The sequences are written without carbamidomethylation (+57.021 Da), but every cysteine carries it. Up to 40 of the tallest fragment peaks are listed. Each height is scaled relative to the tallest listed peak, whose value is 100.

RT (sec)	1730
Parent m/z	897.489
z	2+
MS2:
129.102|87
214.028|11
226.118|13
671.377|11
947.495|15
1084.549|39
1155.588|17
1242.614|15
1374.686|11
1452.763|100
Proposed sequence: VNKPLSAHFEAAGVTPR
Assignment confidence: 0.90
Mods: none
Elemental formula: C80H128N24O23
Monoisotopic mass: 1792.9584 Da
Backbone bonds with an ion: 6 of 16
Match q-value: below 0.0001
Neutral mass: 1792.963 Da
Order not shown by the fragments: V1-K3, P4-L5, F9-E10, A11-R17
Annotated peaks: 671.377: y7, 947.495: y9, 1084.549: y10, 1155.588: y11, 1242.614: y12, 1452.763: y14

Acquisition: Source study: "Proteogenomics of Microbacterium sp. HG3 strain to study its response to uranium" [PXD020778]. This one is from Microbacterium sp. Conditions of this sample: strain: HG3. Enzyme: trypsin. The mass spectrometer was Q Exactive HF.